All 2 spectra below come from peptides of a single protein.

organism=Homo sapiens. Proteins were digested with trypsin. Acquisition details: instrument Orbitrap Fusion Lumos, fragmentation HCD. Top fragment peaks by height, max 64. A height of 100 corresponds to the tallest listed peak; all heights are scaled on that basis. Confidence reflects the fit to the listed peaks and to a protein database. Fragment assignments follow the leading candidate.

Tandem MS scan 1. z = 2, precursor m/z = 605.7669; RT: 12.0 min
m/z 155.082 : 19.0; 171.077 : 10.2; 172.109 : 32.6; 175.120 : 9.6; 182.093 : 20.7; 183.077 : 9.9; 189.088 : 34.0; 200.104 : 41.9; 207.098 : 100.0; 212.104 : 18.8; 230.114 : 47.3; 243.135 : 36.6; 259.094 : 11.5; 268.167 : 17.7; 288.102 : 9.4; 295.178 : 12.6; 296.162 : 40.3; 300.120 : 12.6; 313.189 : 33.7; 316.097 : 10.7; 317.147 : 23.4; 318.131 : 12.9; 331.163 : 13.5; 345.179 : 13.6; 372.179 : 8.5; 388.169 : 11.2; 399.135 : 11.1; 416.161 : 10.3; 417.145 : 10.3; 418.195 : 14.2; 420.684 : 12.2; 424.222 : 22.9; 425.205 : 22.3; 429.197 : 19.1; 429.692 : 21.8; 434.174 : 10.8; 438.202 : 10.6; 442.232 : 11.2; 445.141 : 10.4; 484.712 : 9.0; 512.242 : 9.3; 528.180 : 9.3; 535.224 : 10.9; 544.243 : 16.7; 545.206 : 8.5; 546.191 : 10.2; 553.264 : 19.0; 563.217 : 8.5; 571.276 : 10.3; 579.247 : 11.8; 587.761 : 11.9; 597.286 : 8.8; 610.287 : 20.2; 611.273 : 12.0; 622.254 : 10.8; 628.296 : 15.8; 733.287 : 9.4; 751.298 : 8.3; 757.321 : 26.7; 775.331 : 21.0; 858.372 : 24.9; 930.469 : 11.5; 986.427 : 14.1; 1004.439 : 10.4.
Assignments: y2 +TS = 207.098; b2 +QA = 200.104; b3 +L = 313.189; b4 +E = 442.232; b5 +E = 571.276; b6 +G = 628.296; b7 +M[Oxidation] = 775.331; b9 +TQ = 1004.439; y2-H2O = 189.088; y3-H2O = 317.147; y3-NH3 = 318.131; y4-H2O = 418.195; y6-H2O = 622.254; y7-H2O = 751.298; b2-H2O = 182.093; b2-NH3 = 183.077; b3-H2O = 295.178; b3-NH3 = 296.162; b4-H2O = 424.222; b4-NH3 = 425.205; b5-H2O = 553.264; b6-H2O = 610.287; b6-NH3 = 611.273; b7-H2O = 757.321; b8-H2O = 858.372; b9-H2O = 986.427; a2 = 172.109; internal-TQ-H2O = 212.104; internal-TQ = 230.114; internal-LE = 243.135; internal-EE = 259.094; internal-TQT = 331.163; internal-LEE = 372.179; internal-LEEG = 429.197; internal-GM[Oxidation]TQ = 434.174
Top hit: QALEEGM[Oxidation]TQTS - 99%

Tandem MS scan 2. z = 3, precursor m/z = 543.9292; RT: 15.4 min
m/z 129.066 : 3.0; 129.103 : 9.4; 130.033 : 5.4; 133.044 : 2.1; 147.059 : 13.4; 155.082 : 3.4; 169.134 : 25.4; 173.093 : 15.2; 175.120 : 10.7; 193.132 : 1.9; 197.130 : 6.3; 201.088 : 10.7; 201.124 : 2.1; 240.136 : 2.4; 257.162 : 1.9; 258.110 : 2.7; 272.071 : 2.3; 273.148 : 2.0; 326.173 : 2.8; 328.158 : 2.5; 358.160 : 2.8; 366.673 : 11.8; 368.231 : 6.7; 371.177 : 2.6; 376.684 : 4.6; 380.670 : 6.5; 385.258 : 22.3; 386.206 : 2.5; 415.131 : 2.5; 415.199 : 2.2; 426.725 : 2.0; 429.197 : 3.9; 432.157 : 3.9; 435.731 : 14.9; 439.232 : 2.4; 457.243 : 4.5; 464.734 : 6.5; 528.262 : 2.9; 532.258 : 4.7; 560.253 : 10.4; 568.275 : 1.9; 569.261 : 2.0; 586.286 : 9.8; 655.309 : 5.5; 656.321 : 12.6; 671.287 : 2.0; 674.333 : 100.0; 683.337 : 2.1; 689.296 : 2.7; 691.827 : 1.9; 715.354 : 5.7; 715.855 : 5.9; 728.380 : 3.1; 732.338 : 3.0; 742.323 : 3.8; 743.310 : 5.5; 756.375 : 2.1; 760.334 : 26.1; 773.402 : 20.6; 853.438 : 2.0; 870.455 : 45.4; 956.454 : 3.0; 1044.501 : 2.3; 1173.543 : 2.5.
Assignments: y1 +R = 175.120; y3 +PL = 385.258; y3++ = 193.132; y4++ +C[Carbamidomethyl] = 273.148; y5 +E = 674.333; y6 +V = 773.402; y7 +P = 870.455; y7++ = 435.731; y8 +C[Propionamide] = 1044.501; y9 +E = 1173.543; y11++ +KQ = 715.354; b2 +AE = 201.088; b4 +KQ = 457.243; b5 +E = 586.286; b6 +C[Propionamide] = 760.334; b6++ = 380.670; b7++ +P = 429.197; b8 +V = 956.454; y3-NH3 = 368.231; y4-NH3 = 528.262; y5-H2O = 656.321; y6-NH3 = 756.375; y7-H2O++ = 426.725; b4-H2O = 439.232; b5-H2O = 568.275; b5-NH3 = 569.261; b6-H2O = 742.323; b6-NH3 = 743.310; a2 = 173.093; a6 = 732.338; internal-PV-CO = 169.134; internal-PV = 197.130; internal-KQ = 257.162; internal-QE = 258.110; internal-PVE = 326.173; internal-C[Propionamide]PV = 371.177; internal-EKQ = 386.206; internal-QEC[Propionamide] = 432.157; internal-KQEC[Propionamide] = 560.253; Imm-C(cam) = 133.044; y11++ isotope = 715.855
Top hit: AEKQEC[Propionamide]PVEC[Carbamidomethyl]PLR - 90%

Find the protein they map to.
Histone-lysine N-methyltransferase SETD5 (SETD5, Q9C0A6).

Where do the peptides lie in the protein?
AEKQECPVECPLR (712-724), QALEEGMTQTS (787-797).

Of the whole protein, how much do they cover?
They cover 24 of 1442 residues (2%).